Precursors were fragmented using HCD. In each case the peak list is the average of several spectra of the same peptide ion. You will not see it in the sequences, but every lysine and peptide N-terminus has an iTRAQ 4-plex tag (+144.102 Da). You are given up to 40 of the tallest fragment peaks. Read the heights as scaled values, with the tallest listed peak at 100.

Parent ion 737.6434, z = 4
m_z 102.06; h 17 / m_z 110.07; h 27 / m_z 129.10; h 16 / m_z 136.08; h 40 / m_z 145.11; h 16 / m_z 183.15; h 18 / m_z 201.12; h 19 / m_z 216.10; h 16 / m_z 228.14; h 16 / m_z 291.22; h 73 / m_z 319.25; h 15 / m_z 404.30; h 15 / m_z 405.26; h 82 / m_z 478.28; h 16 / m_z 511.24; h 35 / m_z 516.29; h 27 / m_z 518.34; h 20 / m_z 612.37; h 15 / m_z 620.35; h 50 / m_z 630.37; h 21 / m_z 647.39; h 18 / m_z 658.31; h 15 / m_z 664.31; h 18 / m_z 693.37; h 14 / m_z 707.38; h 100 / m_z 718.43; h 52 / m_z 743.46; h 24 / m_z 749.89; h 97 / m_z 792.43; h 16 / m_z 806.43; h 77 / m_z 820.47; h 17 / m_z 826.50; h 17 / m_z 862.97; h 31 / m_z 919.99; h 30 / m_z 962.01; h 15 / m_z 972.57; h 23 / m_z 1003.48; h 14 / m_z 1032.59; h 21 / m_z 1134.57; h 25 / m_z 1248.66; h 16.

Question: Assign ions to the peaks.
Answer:
ion	m/z
y1+	291.22
y2+	405.26
y4+	620.35
y5+	707.38
y6+	820.47
b3+	511.24
b4+	658.31
b8+	1134.57
b11++	749.89
b12++	806.43
b13++	862.97
b14++	919.99
y3-NH3+	516.29
b7-H2O+	1003.48
b15-NH3++	962.01
int SI	201.12
int NT	216.10
int NI	228.14
int LIHN	478.28
immonium H	110.07
immonium Y	136.08
intact tag	145.11

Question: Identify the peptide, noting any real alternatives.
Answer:
#1 HNDFYSILIHNIINTSTISSQNK	0.99